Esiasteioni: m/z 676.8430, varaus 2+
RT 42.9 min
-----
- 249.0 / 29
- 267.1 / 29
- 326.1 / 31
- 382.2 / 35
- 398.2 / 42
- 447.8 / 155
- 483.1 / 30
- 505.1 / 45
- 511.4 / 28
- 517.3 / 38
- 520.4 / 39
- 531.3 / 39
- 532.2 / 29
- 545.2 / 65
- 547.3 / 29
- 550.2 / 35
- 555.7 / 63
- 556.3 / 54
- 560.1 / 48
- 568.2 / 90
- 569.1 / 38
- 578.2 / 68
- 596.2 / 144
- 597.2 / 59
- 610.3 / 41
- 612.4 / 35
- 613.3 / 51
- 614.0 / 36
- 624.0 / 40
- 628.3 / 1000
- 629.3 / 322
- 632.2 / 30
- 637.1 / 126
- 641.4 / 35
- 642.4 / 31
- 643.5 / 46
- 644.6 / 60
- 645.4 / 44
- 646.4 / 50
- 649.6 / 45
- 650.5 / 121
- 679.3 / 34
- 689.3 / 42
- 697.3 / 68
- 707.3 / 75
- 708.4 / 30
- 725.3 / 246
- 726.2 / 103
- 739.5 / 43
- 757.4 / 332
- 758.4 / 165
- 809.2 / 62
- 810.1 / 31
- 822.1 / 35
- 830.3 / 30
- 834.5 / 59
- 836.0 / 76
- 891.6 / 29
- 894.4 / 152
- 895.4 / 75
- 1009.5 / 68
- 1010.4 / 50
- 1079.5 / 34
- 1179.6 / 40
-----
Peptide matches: {"[+27.9949]-TLTDHEPSGIVR": "75%", "T[+27.9949]LTDHEPSGIVR": "15%"}
Precursor neutral mass: 1351.671 Da
Peak labels (best match):
y6	628.3
y7	757.4
y6 iso1	629.3
b6	725.3
y7 iso1	758.4
y8^2	447.8
y8	894.4
b5	596.2
b6 iso1	726.2
a5	568.2
y8 iso1	895.4
b6-H2O	707.3
y9	1009.5
b5-H2O	578.2
b5 iso1	597.2
y9 iso1	1010.4
y6-H2O	610.3
y5	531.3
b10	1079.5
b3-H2O	326.1
b6-H2O iso1	708.4

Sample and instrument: The study covers Mus musculus and Rattus norvegicus. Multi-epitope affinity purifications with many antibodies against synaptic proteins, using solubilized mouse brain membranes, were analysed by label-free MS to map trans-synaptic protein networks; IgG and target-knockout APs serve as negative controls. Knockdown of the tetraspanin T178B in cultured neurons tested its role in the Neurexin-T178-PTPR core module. Conditions of this sample: material: brain membrane fraction; treatment: affinity purification with anti-NXPH3; method: Orbitrap Elite, CID top10. Cleavage enzyme: trypsin. Ions fragmented via CID. Fragment tolerance: 0.5 m/z.